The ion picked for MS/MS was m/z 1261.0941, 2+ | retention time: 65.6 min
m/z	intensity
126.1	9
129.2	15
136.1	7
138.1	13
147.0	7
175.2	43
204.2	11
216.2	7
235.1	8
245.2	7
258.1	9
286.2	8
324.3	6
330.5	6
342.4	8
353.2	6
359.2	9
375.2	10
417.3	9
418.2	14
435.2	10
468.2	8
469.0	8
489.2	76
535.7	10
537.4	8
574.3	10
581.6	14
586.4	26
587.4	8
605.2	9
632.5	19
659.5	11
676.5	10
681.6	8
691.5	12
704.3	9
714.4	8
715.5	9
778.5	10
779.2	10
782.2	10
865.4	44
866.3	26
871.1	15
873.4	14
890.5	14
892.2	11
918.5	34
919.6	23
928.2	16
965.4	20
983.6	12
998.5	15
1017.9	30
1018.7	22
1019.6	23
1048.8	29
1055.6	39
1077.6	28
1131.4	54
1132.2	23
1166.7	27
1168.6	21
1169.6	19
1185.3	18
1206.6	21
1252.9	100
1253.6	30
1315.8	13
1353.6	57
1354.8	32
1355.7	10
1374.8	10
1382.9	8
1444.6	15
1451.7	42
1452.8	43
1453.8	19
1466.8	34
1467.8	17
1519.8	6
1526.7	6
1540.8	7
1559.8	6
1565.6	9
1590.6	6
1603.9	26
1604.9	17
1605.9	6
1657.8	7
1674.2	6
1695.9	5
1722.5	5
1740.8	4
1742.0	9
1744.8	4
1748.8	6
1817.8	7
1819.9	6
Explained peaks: 175.2 y1 +R, 418.2 y3 +NE, 489.2 y4 +A, 691.5 y6 +SD, 778.5 y7 +S, 865.4 y8 +S, 1077.6 y10 +LV, 1206.6 y11 +E, 1353.6 y12 +F, 1466.8 y13 +I, 1603.9 y14 +H, 1740.8 y15 +H, 871.1 y15(2+), 928.2 y16(2+) +N, 1048.8 y18(2+) +QL, 918.5 b7, 1055.6 b8 +H, 1168.6 b9 +I, 1315.8 b10 +F, 1444.6 b11 +E, 286.2 y2-H2O, 586.4 y5-H2O, 537.4 b4-NH3, 1540.8 b12-NH3, 890.5 a7, 136.1 imm. Y, 866.3 y8 13C, 919.6 b7 13C, 1169.6 b9 13C, 1354.8 y12 13C, 1467.8 y13 13C, 1604.9 y14 13C
Potential peptides:
  FYDQLNHHIFELVSSSDANER, 99%
Modifications: none; Formula: C111H161N31O37; Calculated mass: 2520.1670 Da; Precursor error: +2.6 ppm; Bonds covered: 14 of 20; Protein match: Serine/threonine-protein kinase mTOR (MTOR, P42345); Residues: 63-83; Protein's organism: Homo sapiens; Residues whose order the peaks leave open: F1-D3, Q4-L5, L12-V13, S16-D17, N19-E20

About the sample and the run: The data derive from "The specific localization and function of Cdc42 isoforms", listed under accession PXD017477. Sample organism: Homo sapiens. GFP-Trap pull-down from transfected HEK cell lysates, on-bead trypsin/LysC digestion, C18 StageTip desalting; nanoLC C18 50 cm, 100 min gradient, Orbitrap Fusion with HCD and ion-trap MS/MS; Sequest HT/Proteome Discoverer search results (.msf). Sample details: strain: HEK; material: cell lysate; extract: GFP-Trap immunoprecipitation, on-bead trypsin/LysC digest; time: 2 days after transfection. Protease: trypsin. Peptides were fragmented with HCD and the spectra were recorded on Orbitrap Fusion. Low-resolution MS/MS; allow 0.5 m/z on fragment masses.